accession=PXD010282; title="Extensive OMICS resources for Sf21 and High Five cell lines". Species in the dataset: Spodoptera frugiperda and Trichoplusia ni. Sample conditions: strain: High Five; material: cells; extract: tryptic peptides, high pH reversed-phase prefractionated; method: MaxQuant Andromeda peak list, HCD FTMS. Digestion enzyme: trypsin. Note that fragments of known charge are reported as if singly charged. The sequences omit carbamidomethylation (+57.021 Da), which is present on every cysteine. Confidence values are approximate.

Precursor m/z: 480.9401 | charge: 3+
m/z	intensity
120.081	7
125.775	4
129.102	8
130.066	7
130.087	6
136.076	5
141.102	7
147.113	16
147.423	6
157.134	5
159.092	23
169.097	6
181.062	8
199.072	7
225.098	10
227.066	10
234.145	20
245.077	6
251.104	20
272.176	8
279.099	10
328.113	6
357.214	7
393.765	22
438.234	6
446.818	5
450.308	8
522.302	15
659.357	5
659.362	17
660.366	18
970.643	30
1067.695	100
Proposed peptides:
- EDEPAIARLLVSK: confident
Formula: C63H109N17O21 | Measured neutral mass: 1439.798 Da | Cleavage: one end was not made by the enzyme | Order taken from the database: E1-D2, A7-V11
Marked peaks: 129.102 [y1-H2O] | 130.087 [y1-NH3] | 141.102 [internal-PA-CO] | 147.113 [y1] | 169.097 [internal-PA] | 227.066 [b2-H2O] | 234.145 [y2] | 245.077 [b2] | 393.765 [y7++] | 450.308 [y8++] | 970.643 [y9] | 1067.695 [y10]